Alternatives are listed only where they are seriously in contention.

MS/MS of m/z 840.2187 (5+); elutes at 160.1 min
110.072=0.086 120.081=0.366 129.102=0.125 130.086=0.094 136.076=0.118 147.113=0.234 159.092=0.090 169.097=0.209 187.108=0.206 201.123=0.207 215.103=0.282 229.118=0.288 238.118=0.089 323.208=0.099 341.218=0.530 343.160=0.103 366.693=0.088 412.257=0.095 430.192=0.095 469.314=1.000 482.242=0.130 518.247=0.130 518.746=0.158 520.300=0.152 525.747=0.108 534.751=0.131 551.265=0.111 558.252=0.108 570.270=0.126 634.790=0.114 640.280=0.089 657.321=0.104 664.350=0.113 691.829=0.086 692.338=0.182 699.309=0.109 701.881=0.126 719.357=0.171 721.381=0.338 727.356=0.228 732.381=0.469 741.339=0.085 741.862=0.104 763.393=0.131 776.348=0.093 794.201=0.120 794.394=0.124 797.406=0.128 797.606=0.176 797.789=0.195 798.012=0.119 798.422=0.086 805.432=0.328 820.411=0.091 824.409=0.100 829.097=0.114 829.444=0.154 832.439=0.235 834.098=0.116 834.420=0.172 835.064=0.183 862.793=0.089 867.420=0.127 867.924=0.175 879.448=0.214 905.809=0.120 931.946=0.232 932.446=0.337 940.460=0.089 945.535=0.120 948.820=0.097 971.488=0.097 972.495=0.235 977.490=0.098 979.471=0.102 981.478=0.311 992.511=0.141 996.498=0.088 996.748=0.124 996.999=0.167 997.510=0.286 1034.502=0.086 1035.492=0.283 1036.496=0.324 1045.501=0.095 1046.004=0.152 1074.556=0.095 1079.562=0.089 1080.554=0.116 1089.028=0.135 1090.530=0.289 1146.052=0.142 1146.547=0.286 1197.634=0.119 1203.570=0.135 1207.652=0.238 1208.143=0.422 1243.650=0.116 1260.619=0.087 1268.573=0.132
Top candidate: VDPAGRYFAGTM[Oxidation]AEETAPAVLERHQGALYSLFPDHHVK
Reliability: probable
Mods: oxidation on M12 | Calculated mass: 4196.0538 Da | Error: +0.8 ppm | Species: Homo sapiens | Measured neutral mass: 4196.057 Da | Order not shown by the fragments: V1-D2, P3-A9, T11-M12, T16-A17, P18-Y29, S30-L31, P33-D34, H35-V37
What each peak is: y1 147.113; y4 520.300; y6 732.381; y6(2+) 366.693; y7 879.448; y9 1079.562; y21(2+) 1207.652; y21(3+) 805.432; y23(3+) 862.793; y24(3+) 905.809; y25(3+) 948.820; y26(3+) 972.495; b2 215.103; b9 977.490; b10 1034.502; y1-H2O 129.102; y1-NH3 130.086; y14-H2O(2+) 797.406; a2 187.108; immonium H 110.072; immonium F 120.081; immonium Y 136.076

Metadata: Sample origin: Homo sapiens. Sample details: method: Q Exactive, LC-MS/MS. The enzyme used for digestion was trypsin. Ion dissociation was performed by HCD.